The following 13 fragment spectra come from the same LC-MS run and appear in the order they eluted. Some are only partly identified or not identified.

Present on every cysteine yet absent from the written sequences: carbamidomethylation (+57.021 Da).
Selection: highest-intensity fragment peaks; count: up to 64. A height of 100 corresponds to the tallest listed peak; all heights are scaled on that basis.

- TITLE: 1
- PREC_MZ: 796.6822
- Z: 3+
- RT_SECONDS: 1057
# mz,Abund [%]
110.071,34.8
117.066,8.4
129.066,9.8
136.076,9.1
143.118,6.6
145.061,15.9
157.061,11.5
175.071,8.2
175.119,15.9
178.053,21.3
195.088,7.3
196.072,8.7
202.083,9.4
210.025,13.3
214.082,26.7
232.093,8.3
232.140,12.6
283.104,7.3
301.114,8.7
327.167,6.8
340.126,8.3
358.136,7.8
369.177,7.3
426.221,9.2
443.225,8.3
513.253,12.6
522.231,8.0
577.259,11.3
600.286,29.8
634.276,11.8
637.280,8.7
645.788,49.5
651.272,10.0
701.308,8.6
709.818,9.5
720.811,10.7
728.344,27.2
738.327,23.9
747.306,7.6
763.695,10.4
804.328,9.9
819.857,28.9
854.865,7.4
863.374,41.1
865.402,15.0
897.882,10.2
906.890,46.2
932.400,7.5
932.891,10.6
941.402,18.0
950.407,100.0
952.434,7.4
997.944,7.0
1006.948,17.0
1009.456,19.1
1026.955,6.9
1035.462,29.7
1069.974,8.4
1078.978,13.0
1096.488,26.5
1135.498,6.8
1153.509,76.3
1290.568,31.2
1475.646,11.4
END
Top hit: GSSSGLSSSYGQHGSGSHQSSGHGR (very strong)
Mods: none | Species: Homo sapiens | Observed mass: 2387.025 Da
Fragment annotation: 175.12 y1; 232.14 y2; 426.22 y4; 513.25 y5; 600.29 y6; 728.34 y7; 865.40 y8; 952.43 y9; 1009.46 y10; 1096.49 y11; 1153.51 y12; 577.26 y12^2; 1290.57 y13; 645.79 y13^2; 709.82 y14^2; 1475.65 y15; 738.33 y15^2; 819.86 y16^2; 863.37 y17^2; 906.89 y18^2; 950.41 y19^2; 1006.95 y20^2; 1035.46 y21^2; 1078.98 y22^2; 145.06 b2; 232.09 b3; 1135.50 y12-H2O; 637.28 y13-NH3^2; 701.31 y14-NH3^2; 854.87 y17-NH3^2; 897.88 y18-H2O^2; 941.40 y19-H2O^2; 997.94 y20-H2O^2; 1026.96 y21-NH3^2; 1069.97 y22-H2O^2; 214.08 b3-H2O; 301.11 b4-H2O; 358.14 b5-H2O; 117.07 a2; 157.06 SS-H2O internal; 175.07 SS internal; 195.09 HG internal; 202.08 GSG internal; 110.07 H immonium; 136.08 Y immonium

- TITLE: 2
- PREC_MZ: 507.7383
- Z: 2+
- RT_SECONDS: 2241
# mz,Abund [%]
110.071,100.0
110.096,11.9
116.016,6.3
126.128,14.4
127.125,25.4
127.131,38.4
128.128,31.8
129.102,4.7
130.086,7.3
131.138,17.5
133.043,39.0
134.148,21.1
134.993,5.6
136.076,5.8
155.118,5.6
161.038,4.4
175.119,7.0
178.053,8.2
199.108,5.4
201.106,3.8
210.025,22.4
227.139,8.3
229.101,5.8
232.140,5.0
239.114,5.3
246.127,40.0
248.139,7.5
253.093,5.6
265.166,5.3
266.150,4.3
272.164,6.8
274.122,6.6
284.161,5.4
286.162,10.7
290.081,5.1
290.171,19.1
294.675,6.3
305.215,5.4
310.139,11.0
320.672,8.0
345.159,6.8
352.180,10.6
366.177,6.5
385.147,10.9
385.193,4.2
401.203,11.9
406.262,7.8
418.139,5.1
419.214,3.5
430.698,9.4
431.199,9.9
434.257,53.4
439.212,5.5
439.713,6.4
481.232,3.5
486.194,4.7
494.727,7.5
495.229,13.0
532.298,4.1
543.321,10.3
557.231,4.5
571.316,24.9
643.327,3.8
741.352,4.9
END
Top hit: CLALATHDN (moderate)
Observed mass: 1013.462 Da
Fragment annotation: 385.15 y3; 486.19 y4; 557.23 y5; 741.35 y7; 274.12 b2; 345.16 b3; 133.04 a1; 246.13 a2; 110.07 H immonium

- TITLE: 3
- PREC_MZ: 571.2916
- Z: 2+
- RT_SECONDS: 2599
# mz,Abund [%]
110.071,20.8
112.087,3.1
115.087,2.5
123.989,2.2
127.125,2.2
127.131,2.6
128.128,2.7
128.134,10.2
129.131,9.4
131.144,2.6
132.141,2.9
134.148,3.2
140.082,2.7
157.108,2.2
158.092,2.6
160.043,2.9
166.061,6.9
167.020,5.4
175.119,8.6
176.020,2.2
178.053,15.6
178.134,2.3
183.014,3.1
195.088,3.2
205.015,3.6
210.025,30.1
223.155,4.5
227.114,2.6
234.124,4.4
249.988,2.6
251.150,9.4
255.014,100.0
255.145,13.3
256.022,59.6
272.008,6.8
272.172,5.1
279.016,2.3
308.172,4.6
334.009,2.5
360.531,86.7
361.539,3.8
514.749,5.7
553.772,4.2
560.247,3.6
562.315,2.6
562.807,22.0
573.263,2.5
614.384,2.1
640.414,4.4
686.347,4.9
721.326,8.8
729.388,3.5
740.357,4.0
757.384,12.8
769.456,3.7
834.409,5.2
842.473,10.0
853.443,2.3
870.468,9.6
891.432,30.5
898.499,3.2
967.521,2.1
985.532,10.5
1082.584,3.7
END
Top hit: LHGISGW[Dioxidation]SPR (strong)
Mods: dioxidation on W7 | Species: Mus musculus | Observed mass: 1140.569 Da
Fragment annotation: 175.12 y1; 272.17 y2; 721.33 y6; 834.41 y7; 891.43 y8; 514.75 y9^2; 251.15 b2; 308.17 b3; 157.11 y1-H2O; 158.09 y1-NH3; 255.15 y2-NH3; 560.25 y4-NH3; 223.16 a2; 110.07 H immonium; 112.09 R-NH3 immonium

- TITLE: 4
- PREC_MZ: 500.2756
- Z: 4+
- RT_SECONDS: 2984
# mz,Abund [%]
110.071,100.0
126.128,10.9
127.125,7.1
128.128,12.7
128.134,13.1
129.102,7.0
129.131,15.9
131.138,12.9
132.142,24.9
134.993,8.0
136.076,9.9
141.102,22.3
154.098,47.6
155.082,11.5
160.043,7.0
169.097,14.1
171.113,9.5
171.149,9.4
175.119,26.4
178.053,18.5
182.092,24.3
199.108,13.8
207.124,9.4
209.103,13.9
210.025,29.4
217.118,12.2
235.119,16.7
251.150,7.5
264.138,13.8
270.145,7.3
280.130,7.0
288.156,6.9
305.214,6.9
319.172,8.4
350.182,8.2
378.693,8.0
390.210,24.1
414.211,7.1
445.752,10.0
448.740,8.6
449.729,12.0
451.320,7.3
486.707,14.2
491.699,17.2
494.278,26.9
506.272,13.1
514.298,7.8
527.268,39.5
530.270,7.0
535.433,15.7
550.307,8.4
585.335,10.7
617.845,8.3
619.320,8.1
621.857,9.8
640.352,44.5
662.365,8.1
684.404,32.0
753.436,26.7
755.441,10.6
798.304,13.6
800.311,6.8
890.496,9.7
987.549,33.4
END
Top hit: QAPAPT[Dehydrated]AHAALPHLLHASGR (strong)
Mods: dehydration on T6 | Species: Mus musculus | Observed mass: 1997.073 Da
Fragment annotation: 175.12 y1; 319.17 y3; 390.21 y4; 527.27 y5; 264.14 y5^2; 640.35 y6; 753.44 y7; 890.50 y8; 445.75 y8^2; 987.55 y9; 494.28 y9^2; 621.86 y12^2; 619.32 b7; 378.69 b8^2; 414.21 b9^2; 449.73 b10^2; 506.27 b11^2; 182.09 b2-H2O; 280.13 b3-NH3; 350.18 b4-H2O; 530.27 b6-H2O; 141.10 AP-CO internal; 155.08 T[Dehydrated]A internal; 169.10 AP internal; 207.12 PH-CO internal; 209.10 AH internal; 235.12 PH internal; 251.15 HL internal; 110.07 H immonium

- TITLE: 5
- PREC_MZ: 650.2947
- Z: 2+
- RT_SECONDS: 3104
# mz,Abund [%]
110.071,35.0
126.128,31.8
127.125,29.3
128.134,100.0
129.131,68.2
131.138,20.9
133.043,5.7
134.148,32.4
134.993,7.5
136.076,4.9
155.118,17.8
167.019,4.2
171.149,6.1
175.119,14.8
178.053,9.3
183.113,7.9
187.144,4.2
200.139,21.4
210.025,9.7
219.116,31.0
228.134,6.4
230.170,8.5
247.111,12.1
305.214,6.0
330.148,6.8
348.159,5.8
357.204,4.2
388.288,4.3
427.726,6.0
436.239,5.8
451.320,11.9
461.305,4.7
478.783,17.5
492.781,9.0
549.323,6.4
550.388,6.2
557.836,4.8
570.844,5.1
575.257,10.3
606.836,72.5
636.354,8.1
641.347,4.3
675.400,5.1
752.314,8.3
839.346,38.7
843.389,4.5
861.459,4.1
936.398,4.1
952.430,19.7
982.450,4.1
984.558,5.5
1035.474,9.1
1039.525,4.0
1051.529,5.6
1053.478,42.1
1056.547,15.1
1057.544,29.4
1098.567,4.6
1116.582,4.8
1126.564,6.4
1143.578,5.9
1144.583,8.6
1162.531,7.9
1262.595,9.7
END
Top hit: M[Oxidation]VTISCW[Dioxidation]AGAR (strong)
Mods: oxidation on M1 and dioxidation on W7 | Species: Mus musculus | Observed mass: 1298.575 Da
Fragment annotation: 175.12 y1; 752.31 y6; 839.35 y7; 952.43 y8; 1053.48 y9; 247.11 b2; 348.16 b3; 575.26 y5-NH3; 1035.47 y9-H2O; 183.11 b2-CH4SO; 330.15 b3-H2O; 219.12 a2; 133.04 C(cam) immonium

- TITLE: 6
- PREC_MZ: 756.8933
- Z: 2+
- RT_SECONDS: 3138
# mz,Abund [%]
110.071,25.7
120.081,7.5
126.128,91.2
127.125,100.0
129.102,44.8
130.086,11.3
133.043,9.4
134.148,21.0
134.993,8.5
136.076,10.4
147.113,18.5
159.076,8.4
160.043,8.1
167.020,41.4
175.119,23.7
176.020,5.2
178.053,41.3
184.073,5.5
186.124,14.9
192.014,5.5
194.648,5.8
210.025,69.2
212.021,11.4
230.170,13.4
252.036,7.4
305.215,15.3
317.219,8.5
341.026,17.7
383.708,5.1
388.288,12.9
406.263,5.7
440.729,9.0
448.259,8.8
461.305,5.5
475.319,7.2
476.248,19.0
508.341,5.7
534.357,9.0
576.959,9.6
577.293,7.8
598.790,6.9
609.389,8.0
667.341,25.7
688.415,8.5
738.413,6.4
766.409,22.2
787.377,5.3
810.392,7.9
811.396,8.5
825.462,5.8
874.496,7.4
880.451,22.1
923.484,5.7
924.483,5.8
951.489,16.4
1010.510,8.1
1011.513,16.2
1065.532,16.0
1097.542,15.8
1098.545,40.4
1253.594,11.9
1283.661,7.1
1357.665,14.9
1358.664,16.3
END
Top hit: TGAGKSSLTNCLFR with an M+1 precursor (moderate)
Observed mass: 1511.772 Da (M+1 peak)
Fragment annotation: 175.12 y1; 810.39 y6; 923.48 y7; 1010.51 y8; 1097.54 y9; 159.08 b2; 577.29 y4-H2O; 120.08 F immonium; 133.04 C(cam) immonium; 811.40 y6 13C; 924.48 y7 13C; 1011.51 y8 13C; 1098.55 y9 13C

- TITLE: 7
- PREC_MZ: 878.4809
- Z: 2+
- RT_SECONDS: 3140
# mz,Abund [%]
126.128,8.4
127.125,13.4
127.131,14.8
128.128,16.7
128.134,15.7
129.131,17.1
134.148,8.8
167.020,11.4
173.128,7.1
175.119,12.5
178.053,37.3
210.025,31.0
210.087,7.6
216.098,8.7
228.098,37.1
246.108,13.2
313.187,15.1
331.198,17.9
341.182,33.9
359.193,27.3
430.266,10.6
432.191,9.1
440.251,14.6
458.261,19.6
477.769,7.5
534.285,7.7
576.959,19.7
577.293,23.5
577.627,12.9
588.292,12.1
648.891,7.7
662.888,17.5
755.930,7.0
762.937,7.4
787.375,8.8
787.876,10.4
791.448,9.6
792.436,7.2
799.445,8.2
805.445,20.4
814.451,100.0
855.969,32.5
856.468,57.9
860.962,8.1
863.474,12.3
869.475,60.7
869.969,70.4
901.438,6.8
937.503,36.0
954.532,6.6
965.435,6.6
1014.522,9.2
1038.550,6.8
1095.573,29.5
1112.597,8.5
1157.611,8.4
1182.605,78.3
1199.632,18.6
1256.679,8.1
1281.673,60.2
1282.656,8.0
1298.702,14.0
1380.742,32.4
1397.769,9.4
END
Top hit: ASSIVVSGTPIRRPMGQ (very strong)
Mods: none | Species: Mus musculus | Observed mass: 1754.947 Da
Fragment annotation: 432.19 y4; 588.29 y5; 954.53 y8; 477.77 y8^2; 1112.60 y10; 1199.63 y11; 1298.70 y12; 1397.77 y13; 755.93 y14^2; 799.45 y15^2; 246.11 b3; 359.19 b4; 458.26 b5; 662.89 b13^2; 805.45 b16^2; 937.50 y8-NH3; 1038.55 y9-NH3; 1095.57 y10-NH3; 1182.61 y11-NH3; 1281.67 y12-NH3; 1380.74 y13-NH3; 228.10 b3-H2O; 341.18 b4-H2O; 440.25 b5-H2O; 331.20 a4; 430.27 a5; 869.48 prec-H2O^2; 869.97 prec-NH3^2

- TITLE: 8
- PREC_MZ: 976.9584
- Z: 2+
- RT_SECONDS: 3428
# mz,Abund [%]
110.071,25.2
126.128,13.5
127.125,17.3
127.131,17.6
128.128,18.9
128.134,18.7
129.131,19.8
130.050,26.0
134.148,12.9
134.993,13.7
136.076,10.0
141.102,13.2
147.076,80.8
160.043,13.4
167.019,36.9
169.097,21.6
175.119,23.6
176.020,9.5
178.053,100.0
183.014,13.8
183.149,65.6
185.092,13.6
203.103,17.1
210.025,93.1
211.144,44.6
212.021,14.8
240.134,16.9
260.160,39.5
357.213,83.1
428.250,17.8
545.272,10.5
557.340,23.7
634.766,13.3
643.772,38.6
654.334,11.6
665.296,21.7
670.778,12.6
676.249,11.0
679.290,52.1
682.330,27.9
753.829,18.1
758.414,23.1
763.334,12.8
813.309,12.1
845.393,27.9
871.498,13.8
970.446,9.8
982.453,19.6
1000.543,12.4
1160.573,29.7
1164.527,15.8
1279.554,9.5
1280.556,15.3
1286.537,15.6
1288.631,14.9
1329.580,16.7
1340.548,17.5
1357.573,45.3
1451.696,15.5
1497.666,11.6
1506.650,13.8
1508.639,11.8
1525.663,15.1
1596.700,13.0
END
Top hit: W[Dioxidation]LNVHYHCSGAPAAPLQ (strong)
Mods: dioxidation on W1 | Species: Mus musculus | Observed mass: 1951.902 Da
Fragment annotation: 147.08 y1; 260.16 y2; 357.21 y3; 428.25 y4; 545.27 b4; 682.33 b5; 845.39 b6; 982.45 b7; 1286.54 b10; 643.77 b10^2; 1357.57 b11; 679.29 b11^2; 1525.66 b13; 763.33 b13^2; 1596.70 b14; 130.05 y1-NH3; 634.77 b10-H2O^2; 1340.55 b11-NH3; 670.78 b11-NH3^2; 1508.64 b13-NH3; 654.33 a5; 1329.58 a11; 1497.67 a13; 141.10 AP-CO internal; 169.10 AP internal; 183.15 PL-CO internal; 211.14 PL internal; 240.13 APA internal; 110.07 H immonium; 136.08 Y immonium

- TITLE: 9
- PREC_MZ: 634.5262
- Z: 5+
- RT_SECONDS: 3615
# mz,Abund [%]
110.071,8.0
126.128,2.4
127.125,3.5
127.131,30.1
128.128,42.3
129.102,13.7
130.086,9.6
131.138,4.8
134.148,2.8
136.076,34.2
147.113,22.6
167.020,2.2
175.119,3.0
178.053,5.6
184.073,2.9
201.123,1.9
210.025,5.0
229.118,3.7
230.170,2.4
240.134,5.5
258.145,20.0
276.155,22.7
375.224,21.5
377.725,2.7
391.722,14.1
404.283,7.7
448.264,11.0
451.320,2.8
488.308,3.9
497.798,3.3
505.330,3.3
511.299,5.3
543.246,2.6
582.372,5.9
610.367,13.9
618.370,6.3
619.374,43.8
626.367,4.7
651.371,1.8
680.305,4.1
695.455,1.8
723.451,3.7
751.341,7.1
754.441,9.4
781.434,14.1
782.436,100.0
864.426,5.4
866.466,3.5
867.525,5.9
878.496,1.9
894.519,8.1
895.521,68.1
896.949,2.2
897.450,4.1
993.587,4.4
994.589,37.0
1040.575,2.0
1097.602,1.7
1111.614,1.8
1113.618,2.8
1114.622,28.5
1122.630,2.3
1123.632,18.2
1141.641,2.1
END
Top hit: SVRPAVLQVECHPYLAQNELIAHCHAR (strong)
Mods: only the fixed ones | Species: Mus musculus | Observed mass: 3167.595 Da
Fragment annotation: 175.12 y1; 543.25 y4; 680.31 y5; 751.34 y6; 864.43 y7; 896.95 y15^2; 511.30 b5; 610.37 b6; 723.45 b7; 582.37 a6; 695.46 a7; 110.07 H immonium; 136.08 Y immonium; 897.45 y15^2 13C

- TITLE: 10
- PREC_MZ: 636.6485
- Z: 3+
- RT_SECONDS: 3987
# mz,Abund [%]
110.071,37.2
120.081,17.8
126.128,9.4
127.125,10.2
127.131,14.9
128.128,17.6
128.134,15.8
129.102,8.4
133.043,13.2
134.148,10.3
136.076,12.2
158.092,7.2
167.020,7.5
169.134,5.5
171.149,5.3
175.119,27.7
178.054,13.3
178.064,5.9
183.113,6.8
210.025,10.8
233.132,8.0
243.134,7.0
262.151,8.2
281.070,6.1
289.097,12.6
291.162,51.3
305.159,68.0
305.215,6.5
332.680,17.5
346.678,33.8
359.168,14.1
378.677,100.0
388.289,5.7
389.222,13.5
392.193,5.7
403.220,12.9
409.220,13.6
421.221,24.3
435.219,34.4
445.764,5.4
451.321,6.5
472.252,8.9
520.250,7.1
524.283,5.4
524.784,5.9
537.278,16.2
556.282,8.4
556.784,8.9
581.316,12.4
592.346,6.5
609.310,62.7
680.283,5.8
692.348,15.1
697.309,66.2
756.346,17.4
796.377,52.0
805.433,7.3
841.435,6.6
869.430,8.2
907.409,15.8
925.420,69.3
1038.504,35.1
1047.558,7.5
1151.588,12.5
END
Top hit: SDRLHM[Oxidation]LLEVCQFSR with an M+1 precursor (very strong)
Mods: oxidation on M6 | Species: Mus musculus | Observed mass: 1906.924 Da (M+1 peak)
Fragment annotation: 175.12 y1; 262.15 y2; 409.22 y3; 537.28 y4; 697.31 y5; 796.38 y6; 925.42 y7; 1038.50 y8; 1151.59 y9; 359.17 b3; 472.25 b4; 609.31 b5; 305.16 b5^2; 756.35 b6; 378.68 b6^2; 869.43 b7; 435.22 b7^2; 556.28 b9^2; 158.09 y1-NH3; 392.19 y3-NH3; 520.25 y4-NH3; 680.28 y5-NH3; 907.41 y7-H2O; 692.35 b6-CH4SO; 805.43 b7-CH4SO; 1047.56 b9-CH4SO; 581.32 a5; 841.44 a7; 243.13 LE internal; 289.10 CQ internal; 110.07 H immonium; 120.08 F immonium; 133.04 C(cam) immonium; 556.78 b9^2 13C

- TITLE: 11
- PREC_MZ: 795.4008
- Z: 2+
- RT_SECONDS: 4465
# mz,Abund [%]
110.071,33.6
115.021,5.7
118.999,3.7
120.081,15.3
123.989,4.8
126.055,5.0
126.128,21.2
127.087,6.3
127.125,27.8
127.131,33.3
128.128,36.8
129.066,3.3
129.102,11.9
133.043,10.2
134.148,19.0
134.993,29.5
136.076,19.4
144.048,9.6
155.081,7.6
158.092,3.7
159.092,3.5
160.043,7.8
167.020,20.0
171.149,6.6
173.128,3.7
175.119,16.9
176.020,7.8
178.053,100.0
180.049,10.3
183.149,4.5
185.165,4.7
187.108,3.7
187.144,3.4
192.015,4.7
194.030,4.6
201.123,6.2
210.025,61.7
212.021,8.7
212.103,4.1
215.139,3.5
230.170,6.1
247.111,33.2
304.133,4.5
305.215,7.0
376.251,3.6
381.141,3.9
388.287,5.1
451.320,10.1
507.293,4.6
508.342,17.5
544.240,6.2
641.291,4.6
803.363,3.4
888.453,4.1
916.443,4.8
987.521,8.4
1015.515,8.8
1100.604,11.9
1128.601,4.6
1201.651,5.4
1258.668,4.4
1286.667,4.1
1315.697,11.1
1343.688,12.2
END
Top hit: NFRPQCIVLTGGPM (strong)
Mods: only the fixed ones | Species: Mus musculus | Observed mass: 1588.787 Da
Fragment annotation: 247.11 y2; 304.13 y3; 803.36 b6; 916.44 b7; 1015.52 b8; 1128.60 b9; 1286.67 b11; 1343.69 b12; 888.45 a7; 987.52 a8; 1100.60 a9; 1258.67 a11; 1315.70 a12; 120.08 F immonium; 133.04 C(cam) immonium

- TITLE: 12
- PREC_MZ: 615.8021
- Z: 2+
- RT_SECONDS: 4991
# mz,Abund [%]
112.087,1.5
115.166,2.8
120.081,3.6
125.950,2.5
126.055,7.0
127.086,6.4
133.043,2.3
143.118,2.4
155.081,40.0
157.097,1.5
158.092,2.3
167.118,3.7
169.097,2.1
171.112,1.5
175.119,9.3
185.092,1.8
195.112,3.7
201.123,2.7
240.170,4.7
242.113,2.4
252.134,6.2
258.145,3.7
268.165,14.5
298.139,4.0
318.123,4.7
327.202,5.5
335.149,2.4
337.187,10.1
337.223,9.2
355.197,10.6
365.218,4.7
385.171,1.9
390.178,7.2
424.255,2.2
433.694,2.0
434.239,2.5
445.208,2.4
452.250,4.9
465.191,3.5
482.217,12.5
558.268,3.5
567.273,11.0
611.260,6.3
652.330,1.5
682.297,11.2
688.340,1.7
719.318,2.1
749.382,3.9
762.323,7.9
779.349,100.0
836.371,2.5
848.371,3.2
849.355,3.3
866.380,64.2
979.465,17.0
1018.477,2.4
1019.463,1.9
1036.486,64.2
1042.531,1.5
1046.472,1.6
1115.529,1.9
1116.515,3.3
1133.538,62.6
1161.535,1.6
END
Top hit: PPGLSPAEFCR (very strong)
Mods: only the fixed ones | Observed mass: 1229.590 Da
Fragment annotation: 175.12 y1; 335.15 y2; 482.22 y3; 611.26 y4; 682.30 y5; 779.35 y6; 390.18 y6^2; 866.38 y7; 433.69 y7^2; 979.47 y8; 1036.49 y9; 1133.54 y10; 567.27 y10^2; 195.11 b2; 252.13 b3; 365.22 b4; 452.25 b5; 749.38 b8; 158.09 y1-NH3; 318.12 y2-NH3; 465.19 y3-NH3; 762.32 y6-NH3; 848.37 y7-H2O; 849.36 y7-NH3; 1018.48 y9-H2O; 1019.46 y9-NH3; 1115.53 y10-H2O; 1116.52 y10-NH3; 558.27 y10-H2O^2; 434.24 b5-H2O; 167.12 a2; 337.22 a4; 424.26 a5; 127.09 PG-CO internal; 143.12 GL-CO internal; 155.08 PG internal; 157.10 SP-CO internal; 169.10 PA internal; 171.11 GL internal; 185.09 SP internal; 201.12 LS internal; 258.15 GLS internal; 268.17 PGL internal; 298.14 PAE internal; 355.20 PGLS internal; 385.17 SPAE internal; 445.21 PAEF internal; 112.09 R-NH3 immonium; 120.08 F immonium; 133.04 C(cam) immonium

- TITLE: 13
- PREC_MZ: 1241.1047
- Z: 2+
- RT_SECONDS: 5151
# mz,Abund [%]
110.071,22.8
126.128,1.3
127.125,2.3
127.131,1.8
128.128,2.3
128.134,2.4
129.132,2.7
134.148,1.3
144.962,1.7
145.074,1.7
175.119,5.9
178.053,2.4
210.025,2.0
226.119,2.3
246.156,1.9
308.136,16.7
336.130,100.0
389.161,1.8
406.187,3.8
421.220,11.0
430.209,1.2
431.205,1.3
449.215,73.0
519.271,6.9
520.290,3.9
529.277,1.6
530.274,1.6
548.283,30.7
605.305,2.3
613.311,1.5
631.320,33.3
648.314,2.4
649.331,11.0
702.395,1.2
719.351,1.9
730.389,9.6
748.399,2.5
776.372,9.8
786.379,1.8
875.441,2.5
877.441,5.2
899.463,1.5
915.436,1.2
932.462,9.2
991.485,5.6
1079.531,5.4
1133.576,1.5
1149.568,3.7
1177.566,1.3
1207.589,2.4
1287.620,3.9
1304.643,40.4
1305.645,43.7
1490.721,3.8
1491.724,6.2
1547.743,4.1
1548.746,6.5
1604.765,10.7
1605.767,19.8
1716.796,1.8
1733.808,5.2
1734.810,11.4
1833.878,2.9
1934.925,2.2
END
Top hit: TN[Ammonia-loss]HLVTVEGGWPQFGVGAEICAR (moderate)
Observed mass: 2480.195 Da
Fragment annotation: 175.12 y1; 246.16 y2; 406.19 y3; 519.27 y4; 648.31 y5; 719.35 y6; 776.37 y7; 875.44 y8; 932.46 y9; 1079.53 y10; 1207.59 y11; 1304.64 y12; 1490.72 y13; 1547.74 y14; 1604.77 y15; 1733.81 y16; 336.13 b3; 449.22 b4; 548.28 b5; 649.33 b6; 748.40 b7; 877.44 b8; 991.49 b10; 1177.57 b11; 1833.88 b18; 389.16 y3-NH3; 915.44 y9-NH3; 1287.62 y12-NH3; 431.21 b4-H2O; 530.27 b5-H2O; 631.32 b6-H2O; 730.39 b7-H2O; 308.14 a3; 421.22 a4; 520.29 a5; 1149.57 a11; 226.12 PQ internal; 430.21 PQFG internal; 529.28 PQFGV internal; 110.07 H immonium; 1305.65 y12 13C; 1491.72 y13 13C; 1548.75 y14 13C; 1605.77 y15 13C

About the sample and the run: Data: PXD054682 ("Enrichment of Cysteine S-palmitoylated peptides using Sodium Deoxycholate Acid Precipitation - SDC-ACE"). Species in the dataset: Acyrthosiphon pisum and Mus musculus. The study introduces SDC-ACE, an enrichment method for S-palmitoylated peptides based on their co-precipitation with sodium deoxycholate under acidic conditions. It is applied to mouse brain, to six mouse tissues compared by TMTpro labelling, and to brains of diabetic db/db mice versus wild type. Conditions of this sample: material: tissue membrane protein fraction (pooled TMT mix of six tissues); tmt channels: kidney, heart, brain, liver, brown adipose tissue, white adipose tissue (2 replicates each), tissue mixture; extract: SDC-ACE enriched de-palmitoylated peptides; method: TMTpro labelling, high pH RP fractionation, Orbitrap Exploris 480, HCD; fraction: high pH fraction 01. The peptides result from digestion with trypsin. Fragmentation | HCD.